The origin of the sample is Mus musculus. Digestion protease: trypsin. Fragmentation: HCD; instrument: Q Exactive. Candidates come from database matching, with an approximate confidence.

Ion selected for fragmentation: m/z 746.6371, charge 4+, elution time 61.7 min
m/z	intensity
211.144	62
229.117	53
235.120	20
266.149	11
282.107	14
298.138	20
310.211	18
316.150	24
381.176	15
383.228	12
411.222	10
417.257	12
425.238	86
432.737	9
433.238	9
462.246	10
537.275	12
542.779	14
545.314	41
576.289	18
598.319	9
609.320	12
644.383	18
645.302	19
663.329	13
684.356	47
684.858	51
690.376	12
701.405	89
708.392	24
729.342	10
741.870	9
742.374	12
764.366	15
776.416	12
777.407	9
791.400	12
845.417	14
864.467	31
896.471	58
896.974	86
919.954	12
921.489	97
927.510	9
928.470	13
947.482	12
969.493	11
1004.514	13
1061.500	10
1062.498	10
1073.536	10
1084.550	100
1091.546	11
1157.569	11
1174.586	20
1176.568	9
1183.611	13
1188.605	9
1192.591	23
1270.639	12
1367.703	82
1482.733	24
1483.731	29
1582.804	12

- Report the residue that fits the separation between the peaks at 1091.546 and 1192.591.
  The gap is 101.045, which matches threonine (T), residue mass 101.048.

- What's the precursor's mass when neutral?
  The m/z less the proton mass (1.00728), all multiplied by 4, is 2982.519 Da.

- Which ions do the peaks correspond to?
  211.144: int. IP
229.117: b2
235.120: int. PH
298.138: b3-H2O
310.211: int. PLV
316.150: b3
411.222: b4-H2O
417.257: y2
425.238: int. PLVD
432.737: y6^2+
433.238: y6^2+ iso1
462.246: int. PHLN
537.275: b10-H2O^2+
542.779: y8^2+
545.314: y3
576.289: int. PHLNN
609.320: int. PLVDPS
644.383: y4
684.356: y11^2+
684.858: y11^2+ iso1
701.405: y5
741.870: y12^2+
742.374: precursor-NH3^4+
791.400: y13^2+
864.467: y6
896.471: y15^2+
896.974: y15^2+ iso1
921.489: y7
1004.514: b9
1073.536: b10-H2O
1084.550: y8
1091.546: b10
1174.586: b11-H2O
1183.611: y9
1192.591: b11
1367.703: y11
1482.733: y12
1483.731: y12 iso1

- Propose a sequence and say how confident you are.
  1) IDSIPHLNNSTPLVDPSVYGYGVQK[GG]R - confident, 99%

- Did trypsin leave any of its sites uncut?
  No site was missed.